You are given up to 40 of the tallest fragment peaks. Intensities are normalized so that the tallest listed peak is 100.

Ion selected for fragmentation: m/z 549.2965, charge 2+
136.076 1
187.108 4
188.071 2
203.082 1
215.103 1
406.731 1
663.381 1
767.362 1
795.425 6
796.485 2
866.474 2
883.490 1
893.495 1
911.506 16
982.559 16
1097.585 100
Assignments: 406.731 y6++, 883.490 y7 +A, 982.559 y8 +V, 215.103 b2 +DV, 893.495 b8, 795.425 y6-NH3, 187.108 a2, 1097.585 precursor
Ranking:
1. DVAPTRPRW	very high
Mods: none
Explained intensity: 83%
Cleavages seen: 4 of 8
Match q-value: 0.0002
Species: Homo sapiens
Measured neutral mass: 1096.578 Da
Order taken from the database: P4-R8

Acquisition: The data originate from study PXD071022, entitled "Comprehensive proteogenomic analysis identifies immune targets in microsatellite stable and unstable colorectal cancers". Taxonomy: Homo sapiens. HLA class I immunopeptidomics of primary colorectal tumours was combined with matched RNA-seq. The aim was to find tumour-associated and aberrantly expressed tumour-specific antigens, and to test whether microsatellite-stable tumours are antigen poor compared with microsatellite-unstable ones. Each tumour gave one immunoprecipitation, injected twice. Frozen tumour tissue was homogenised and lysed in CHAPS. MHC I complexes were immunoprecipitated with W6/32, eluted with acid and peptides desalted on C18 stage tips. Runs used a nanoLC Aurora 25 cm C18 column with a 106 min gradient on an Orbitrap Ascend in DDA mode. Sample conditions: material: primary tumor tissue (large intestine); clinical group: colorectal adenocarcinoma; extract: HLA class I peptides (W6/32 immunoprecipitation). No enzymatic digestion preceded the measurement of these peptides. Recorded on Orbitrap Ascend.